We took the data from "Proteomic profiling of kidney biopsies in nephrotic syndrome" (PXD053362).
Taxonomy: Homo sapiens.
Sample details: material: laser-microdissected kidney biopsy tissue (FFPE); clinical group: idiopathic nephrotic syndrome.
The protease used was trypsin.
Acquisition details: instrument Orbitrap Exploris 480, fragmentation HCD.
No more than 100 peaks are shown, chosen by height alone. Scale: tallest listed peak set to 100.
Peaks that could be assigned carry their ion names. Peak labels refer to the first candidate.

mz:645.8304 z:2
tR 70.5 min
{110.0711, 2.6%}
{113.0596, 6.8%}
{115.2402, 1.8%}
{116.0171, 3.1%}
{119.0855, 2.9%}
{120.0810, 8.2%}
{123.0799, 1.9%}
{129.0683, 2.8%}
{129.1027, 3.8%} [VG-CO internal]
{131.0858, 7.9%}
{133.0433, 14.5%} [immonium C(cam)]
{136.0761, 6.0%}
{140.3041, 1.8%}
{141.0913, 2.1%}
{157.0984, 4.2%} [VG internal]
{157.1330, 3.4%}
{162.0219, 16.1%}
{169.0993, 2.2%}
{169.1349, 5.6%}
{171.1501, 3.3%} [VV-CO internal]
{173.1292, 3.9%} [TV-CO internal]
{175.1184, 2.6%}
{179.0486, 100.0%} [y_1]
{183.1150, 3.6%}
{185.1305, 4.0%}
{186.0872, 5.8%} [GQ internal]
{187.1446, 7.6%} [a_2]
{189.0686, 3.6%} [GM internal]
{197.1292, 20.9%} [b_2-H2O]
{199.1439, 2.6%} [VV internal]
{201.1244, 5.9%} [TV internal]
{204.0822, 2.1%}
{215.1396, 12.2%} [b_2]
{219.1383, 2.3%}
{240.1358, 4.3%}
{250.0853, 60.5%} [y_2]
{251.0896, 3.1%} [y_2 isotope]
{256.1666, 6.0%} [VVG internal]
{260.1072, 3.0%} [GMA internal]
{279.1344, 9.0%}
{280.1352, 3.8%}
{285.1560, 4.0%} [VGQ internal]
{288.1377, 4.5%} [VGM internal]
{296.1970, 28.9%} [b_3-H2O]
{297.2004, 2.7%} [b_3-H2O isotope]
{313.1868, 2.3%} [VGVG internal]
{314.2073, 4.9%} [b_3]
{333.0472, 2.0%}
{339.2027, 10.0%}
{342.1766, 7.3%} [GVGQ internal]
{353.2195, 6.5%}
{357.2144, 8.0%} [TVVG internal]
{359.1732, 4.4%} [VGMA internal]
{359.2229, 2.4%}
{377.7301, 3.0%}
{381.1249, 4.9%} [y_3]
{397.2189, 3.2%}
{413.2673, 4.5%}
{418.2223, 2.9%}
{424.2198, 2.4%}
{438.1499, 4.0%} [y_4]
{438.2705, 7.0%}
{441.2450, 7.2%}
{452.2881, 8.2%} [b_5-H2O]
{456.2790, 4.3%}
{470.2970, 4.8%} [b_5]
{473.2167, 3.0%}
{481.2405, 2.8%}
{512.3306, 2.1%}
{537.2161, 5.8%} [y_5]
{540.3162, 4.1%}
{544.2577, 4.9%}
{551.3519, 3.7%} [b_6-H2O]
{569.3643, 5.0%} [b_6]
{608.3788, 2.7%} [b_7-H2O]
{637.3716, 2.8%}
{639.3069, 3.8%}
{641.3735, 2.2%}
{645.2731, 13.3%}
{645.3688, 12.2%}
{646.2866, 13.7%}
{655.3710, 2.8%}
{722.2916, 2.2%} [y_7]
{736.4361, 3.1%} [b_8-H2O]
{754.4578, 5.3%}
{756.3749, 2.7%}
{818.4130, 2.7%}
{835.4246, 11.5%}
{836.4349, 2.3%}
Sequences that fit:
#1 ITVVGVGQVGMAC[Carbamidomethyl] - 99%
Modifications: carbamidomethylation on C13 | Calculated mass: 1289.6472 Da | Bond coverage: 9 of 12 | Protein's organism: Homo sapiens | Precursor neutral mass: 1289.646 Da | Cleavage: one end was not made by the enzyme